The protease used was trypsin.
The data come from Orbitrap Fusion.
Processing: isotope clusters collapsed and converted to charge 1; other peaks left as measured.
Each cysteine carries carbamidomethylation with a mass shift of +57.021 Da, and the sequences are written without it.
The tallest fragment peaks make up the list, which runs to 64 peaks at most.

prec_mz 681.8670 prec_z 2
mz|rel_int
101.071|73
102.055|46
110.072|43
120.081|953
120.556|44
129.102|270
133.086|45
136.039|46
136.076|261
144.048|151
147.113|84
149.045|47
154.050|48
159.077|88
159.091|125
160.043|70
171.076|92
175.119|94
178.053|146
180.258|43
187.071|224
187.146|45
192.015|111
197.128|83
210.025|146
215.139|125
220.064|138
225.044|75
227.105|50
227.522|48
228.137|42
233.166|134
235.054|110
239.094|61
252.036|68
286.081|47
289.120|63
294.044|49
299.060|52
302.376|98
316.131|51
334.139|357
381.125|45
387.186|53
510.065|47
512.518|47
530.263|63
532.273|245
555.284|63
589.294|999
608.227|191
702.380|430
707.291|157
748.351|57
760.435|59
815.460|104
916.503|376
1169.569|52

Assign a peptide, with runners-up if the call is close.
GEFLTLLGPSGSGK (99%)

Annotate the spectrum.
  147.113 y1
  532.273 y6
  589.294 y7
  702.380 y8
  815.460 y9
  916.503 y10
  187.071 b2
  334.139 b3
  129.102 y1-H2O
  316.131 b3-H2O
  530.263 b5-H2O
  159.077 a2
  197.128 internal LT-H2O
  215.139 internal LT
  102.055 imm E
  120.081 imm F

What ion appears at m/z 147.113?
The peak at m/z 147.113 belongs to y1, i.e. the last residue (K), charge 1+.

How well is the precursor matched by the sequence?
The deviation from the calculated m/z of 681.8668 is +0.3 ppm.

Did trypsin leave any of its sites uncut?
None present.

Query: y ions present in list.
y1, y6, y7, y8, y9 and y10.